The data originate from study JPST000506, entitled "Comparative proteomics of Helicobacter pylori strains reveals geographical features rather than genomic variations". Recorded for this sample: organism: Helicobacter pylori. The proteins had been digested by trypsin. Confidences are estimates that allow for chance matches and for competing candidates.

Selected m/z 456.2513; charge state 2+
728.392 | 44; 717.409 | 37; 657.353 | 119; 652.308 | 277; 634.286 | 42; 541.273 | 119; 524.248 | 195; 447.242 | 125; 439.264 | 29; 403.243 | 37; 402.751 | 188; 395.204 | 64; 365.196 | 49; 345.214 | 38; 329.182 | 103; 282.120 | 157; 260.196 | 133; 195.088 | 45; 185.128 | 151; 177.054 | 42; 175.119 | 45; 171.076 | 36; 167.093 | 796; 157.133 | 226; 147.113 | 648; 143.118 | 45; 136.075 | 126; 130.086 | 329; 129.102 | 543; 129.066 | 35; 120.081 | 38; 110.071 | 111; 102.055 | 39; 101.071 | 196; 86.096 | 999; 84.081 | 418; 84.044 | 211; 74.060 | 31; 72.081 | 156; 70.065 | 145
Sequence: H[+57.0215]SLEQIK, 35%; or [+57.0215]-HSLEQIK, 25%; or [+57.0215]-HSIEQLK, 25%
Neutral mass: 910.488 Da
Peak annotations (top candidate): 147.113 -> y1+, 260.196 -> y2+, 717.409 -> y6+, 282.120 -> b2+, 395.204 -> b3+, 524.248 -> b4+, 652.308 -> b5+, 129.102 -> y1-H2O+, 130.086 -> y1-NH3+, 634.286 -> b5-H2O+, 167.093 -> a1+, 447.242 -> precursor-H2O++, 84.044 -> E-H2O immonium, 84.081 -> K-NH3 immonium, 86.096 -> L/I immonium, 101.071 -> Q immonium, 102.055 -> E immonium, 110.071 -> H immonium